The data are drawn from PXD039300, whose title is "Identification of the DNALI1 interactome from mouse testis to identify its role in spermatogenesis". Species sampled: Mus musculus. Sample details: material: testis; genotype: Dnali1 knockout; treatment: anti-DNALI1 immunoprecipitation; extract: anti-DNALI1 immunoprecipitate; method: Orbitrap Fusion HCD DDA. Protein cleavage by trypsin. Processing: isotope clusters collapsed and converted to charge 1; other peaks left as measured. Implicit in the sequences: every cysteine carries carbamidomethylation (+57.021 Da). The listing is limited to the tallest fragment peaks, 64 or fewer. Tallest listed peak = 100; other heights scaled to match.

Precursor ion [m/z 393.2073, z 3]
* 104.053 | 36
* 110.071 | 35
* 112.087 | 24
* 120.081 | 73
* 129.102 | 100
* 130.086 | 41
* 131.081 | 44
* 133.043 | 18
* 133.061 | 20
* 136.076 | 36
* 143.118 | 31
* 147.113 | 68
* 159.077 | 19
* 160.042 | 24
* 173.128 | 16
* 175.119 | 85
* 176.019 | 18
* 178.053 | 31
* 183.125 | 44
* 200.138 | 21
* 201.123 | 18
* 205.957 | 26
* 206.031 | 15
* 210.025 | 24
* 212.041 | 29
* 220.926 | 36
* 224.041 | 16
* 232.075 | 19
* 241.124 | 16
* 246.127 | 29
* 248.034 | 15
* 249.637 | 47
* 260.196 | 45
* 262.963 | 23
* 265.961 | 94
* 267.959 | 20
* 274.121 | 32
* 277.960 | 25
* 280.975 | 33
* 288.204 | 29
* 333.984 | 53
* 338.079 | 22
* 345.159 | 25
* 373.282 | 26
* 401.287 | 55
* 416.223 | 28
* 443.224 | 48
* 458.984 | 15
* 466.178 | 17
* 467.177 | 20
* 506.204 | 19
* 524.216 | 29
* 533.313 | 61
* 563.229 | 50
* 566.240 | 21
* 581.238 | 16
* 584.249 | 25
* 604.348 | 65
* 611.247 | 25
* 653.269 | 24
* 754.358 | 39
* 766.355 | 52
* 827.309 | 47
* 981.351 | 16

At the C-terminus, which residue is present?
Lysine, i.e. K.

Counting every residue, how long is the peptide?
Number of residues: 10.

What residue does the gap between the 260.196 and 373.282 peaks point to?
The step is 113.086; leucine or isoleucine (L/I) has residue mass 113.084 and matches it.

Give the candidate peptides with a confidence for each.
AKQDMACLLK, very high

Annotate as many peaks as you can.
ion	m/z
y1-H2O	129.102
y1	147.113
y5	604.348
y4	533.313
b4	443.224
y2	260.196
y1-NH3	130.086
Imm-M	104.053
y3	373.282
b2	200.138
Imm-C(cam)	133.043

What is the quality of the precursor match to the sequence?
Theory gives m/z 393.2071; the error is then +0.5 ppm.

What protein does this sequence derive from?
Keratin, type II cuticular Hb1 (Krt81, Q9ERE2), residues 378 to 387 (other genes whose proteins hold it: 5).